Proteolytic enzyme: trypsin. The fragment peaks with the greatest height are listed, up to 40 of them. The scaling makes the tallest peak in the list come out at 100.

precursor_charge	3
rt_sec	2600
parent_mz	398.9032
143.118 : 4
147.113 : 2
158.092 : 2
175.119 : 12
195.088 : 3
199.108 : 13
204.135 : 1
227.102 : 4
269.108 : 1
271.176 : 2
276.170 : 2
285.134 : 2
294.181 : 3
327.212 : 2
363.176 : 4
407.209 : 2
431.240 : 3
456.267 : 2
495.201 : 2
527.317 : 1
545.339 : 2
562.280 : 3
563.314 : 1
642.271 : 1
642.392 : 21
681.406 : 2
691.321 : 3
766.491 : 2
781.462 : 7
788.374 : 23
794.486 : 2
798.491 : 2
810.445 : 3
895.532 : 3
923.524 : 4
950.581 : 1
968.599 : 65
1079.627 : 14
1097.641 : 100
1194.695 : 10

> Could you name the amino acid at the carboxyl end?
Arginine (R)

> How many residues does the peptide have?
Residues: 11.

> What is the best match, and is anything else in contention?
PEGIRPGTVLR
ID confidence: 0.99
Other contenders: nothing close

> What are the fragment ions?
y1-NH3 158.092
y1 175.119
a2 199.108
b2 227.102
y2-NH3 271.176
GIR internal 327.212
y5 545.339
y6 642.392
y7-NH3 781.462
y7 798.491
y9-H2O 950.581
y9 968.599
y10-H2O 1079.627
y10 1097.641
precursor 1194.695

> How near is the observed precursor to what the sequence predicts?
The theoretical value, m/z 398.9033, yields a relative error of -0.2 ppm.